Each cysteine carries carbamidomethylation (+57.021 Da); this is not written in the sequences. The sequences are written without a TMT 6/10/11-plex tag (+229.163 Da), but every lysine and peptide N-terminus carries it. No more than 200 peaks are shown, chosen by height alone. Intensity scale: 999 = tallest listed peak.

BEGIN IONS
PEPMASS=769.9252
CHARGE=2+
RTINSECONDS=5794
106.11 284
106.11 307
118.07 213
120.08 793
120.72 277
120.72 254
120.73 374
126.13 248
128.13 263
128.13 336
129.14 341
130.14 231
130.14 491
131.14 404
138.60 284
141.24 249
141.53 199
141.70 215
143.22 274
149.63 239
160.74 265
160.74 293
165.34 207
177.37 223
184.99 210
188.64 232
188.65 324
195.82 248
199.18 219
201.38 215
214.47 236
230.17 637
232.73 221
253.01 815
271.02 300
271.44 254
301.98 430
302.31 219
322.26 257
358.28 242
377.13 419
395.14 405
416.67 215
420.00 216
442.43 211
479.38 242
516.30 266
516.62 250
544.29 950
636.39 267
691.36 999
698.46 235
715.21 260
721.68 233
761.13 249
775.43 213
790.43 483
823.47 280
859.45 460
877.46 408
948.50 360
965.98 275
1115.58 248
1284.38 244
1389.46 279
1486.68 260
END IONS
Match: EGQFVSAAQILF 60%
Precursor neutral mass: 1537.836 Da
Annotation: 120.08 imm(F), 126.13 reporter ion, 128.13 reporter ion, 128.13 reporter ion, 129.14 reporter ion, 130.14 reporter ion, 130.14 reporter ion, 131.14 reporter ion, 230.17 cleaved tag, 516.30 a3+, 544.29 b3+, 691.36 b4+, 790.43 b5+, 859.45 b6-H2O+, 877.46 b6+, 948.50 b7+

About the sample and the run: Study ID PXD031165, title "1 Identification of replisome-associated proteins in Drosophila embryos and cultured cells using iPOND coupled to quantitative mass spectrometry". The material is from Drosophila melanogaster. Recorded for this sample: material: whole embryos; time: 3-5 h after egg laying (post-MZT); extract: iPOND streptavidin pull-down of EdU-labelled nascent chromatin; multiplexed conditions: EdU pulse and thymidine chase replicates. Proteins were cut into peptides with trypsin. Fragmentation by HCD.